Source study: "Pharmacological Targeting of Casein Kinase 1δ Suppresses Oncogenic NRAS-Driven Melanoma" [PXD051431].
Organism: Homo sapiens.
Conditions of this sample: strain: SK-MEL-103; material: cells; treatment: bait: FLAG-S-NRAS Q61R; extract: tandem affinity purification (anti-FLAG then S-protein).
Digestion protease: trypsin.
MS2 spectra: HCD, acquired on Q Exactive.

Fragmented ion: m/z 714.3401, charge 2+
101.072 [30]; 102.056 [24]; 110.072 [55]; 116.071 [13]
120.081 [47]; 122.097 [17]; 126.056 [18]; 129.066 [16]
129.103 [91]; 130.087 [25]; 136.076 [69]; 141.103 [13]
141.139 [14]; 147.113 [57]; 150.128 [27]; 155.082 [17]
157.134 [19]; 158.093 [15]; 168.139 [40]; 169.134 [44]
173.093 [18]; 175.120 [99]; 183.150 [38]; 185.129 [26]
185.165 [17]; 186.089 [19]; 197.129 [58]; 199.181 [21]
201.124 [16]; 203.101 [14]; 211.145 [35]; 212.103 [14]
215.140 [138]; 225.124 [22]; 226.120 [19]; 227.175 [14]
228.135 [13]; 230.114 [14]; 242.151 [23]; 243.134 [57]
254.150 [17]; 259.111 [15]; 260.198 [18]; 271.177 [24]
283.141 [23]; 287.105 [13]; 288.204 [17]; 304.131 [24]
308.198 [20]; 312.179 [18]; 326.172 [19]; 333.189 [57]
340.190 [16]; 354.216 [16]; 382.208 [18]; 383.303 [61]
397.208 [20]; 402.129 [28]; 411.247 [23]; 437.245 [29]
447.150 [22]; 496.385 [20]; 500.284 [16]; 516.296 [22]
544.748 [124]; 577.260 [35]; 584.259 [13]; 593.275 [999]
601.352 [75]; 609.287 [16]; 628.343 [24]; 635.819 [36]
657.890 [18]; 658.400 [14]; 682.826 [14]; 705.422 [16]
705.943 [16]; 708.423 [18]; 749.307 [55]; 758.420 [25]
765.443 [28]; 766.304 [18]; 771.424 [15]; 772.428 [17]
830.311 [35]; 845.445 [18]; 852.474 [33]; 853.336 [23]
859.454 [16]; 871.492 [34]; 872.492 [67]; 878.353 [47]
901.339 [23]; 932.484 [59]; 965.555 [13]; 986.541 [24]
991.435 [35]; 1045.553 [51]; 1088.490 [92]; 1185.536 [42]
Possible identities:
  EIPPLEGDEDASR (very high)
Chemical formula: C59H94N16O25
Calculated mass: 1426.6576 Da
Mass error: +5.6 ppm
Matched intensity: 50%
Bond coverage: 8 of 12
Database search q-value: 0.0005
Cleavage: one end was not made by the enzyme
Stretches of unproven order: E1-I2, G7-D8, E9-D10, A11-S12
Explained peaks: 102.06 [a1]; 158.09 [y1-NH3]; 175.12 [y1]; 183.15 [int IP-CO]; 211.15 [int IP]; 215.14 [a2]; 225.12 [b2-H2O]; 243.13 [b2]; 308.20 [int IPP]; 333.19 [y3]; 340.19 [b3]; 397.21 [int PLEG]; 437.25 [b4]; 544.75 [y10(2+)]; 577.26 [y5]; 593.28 [y11(2+)]; 609.29 [int PPLEGD]; 749.31 [y7]; 878.35 [y8]; 991.44 [y9]; 1088.49 [y10]; 1185.54 [y11]